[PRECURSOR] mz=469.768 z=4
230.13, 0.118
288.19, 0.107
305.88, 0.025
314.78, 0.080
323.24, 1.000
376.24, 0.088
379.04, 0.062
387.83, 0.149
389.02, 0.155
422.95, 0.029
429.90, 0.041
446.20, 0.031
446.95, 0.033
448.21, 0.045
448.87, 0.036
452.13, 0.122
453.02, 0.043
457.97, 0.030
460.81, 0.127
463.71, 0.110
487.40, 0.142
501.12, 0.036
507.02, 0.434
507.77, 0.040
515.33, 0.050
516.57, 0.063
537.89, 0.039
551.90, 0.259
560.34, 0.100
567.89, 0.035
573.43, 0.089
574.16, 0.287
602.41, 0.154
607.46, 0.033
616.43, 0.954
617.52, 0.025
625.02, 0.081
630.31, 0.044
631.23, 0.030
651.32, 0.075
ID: (tmt)-RLEESEEELRK(tmt)
Conf.: confident
Modified residues: a TMT 6/10/11-plex tag on the N-terminus and a TMT 6/10/11-plex tag on K11
Calculated mass: 1875.0467 Da
Bonds covered: 7 of 10
Source protein: Cingulin-like 1 (Cgnl1, A0ABK0LKA5)
Taxon: Rattus norvegicus
Measured neutral mass: 1875.043 Da
Residues whose order the peaks leave open: R1-E3, L9-R10
Peaks accounted for: 376.24 (y1), 323.24 (y3^2), 387.83 (y4^2), 452.13 (y5^2), 560.34 (y7^2), 625.02 (y8^2), 422.95 (b5^2), 487.40 (b6^2), 616.43 (b8^2), 515.33 (y2-17)

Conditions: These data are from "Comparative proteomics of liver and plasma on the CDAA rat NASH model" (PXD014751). Species sampled: Rattus norvegicus. Sample details: strain: Han Wistar (RjHan:WI); time: 12 weeks on diet; diet: CDAA and CSAA animals mixed in one TMT plex. The digesting enzyme was trypsin. The spectra come from Orbitrap Fusion Lumos, and fragmentation was by CID. Low-resolution MS/MS; allow 0.5 m/z on fragment masses.